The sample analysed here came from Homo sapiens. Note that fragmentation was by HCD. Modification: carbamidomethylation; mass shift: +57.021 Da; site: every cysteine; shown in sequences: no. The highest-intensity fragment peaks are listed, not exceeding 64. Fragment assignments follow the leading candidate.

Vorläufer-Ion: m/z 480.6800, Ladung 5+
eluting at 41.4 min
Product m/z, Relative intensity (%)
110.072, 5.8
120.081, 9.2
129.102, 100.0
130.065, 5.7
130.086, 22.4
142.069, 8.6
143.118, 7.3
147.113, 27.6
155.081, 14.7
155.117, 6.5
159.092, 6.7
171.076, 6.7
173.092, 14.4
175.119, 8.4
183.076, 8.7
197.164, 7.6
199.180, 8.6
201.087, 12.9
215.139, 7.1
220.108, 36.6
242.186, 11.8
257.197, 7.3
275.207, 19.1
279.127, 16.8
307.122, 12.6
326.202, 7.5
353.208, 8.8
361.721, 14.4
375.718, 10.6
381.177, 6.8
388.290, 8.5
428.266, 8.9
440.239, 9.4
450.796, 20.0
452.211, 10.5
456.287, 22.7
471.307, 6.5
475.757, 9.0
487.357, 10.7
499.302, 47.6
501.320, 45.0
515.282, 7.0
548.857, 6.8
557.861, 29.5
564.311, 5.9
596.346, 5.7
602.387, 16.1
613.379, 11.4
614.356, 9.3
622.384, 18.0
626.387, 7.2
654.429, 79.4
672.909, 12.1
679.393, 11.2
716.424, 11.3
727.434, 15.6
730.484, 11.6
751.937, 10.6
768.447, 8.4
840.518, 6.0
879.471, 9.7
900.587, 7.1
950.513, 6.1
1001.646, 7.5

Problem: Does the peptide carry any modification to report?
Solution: Nope.

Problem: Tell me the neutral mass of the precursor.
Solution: That works out to 2398.364 Da: (m/z − 1.00728) × 5.

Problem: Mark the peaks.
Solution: {"y1-H2O": 129.102, "b4": 499.302, "y9++": 501.320, "y10++": 557.861, "y1": 147.113, "y1-NH3": 130.086, "y8++": 450.796, "y2": 275.207, "y11++": 622.384, "y5": 602.387, "int(TA-H2O)": 155.081, "int(TA)": 173.092, "int(AE)": 201.087, "y12++": 672.909, "b2": 242.186, "y6": 730.484, "y11-H2O++": 613.379, "y13++": 716.424, "b6-H2O": 679.393, "y4": 487.357, "y14++": 751.937, "b7-H2O++": 375.718, "b8-H2O": 879.471, "b8-H2O++": 440.239, "b9-H2O++": 475.757, "b3": 428.266, "int(AE-H2O)": 183.076, "y3": 388.290, "b7": 768.447, "y2-H2O": 257.197, "y8": 900.587, "int(LT)": 215.139, "y10-H2O++": 548.857, "imm. W": 159.092, "a4": 471.307, "b9-H2O": 950.513}

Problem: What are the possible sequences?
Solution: {"KIWAPTAEASTELTGLKDVIKK": "90%"}

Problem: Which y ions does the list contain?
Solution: y1, y2, y3, y4, y5, y6, y8, y9, y10, y11, y12, y13 and y14.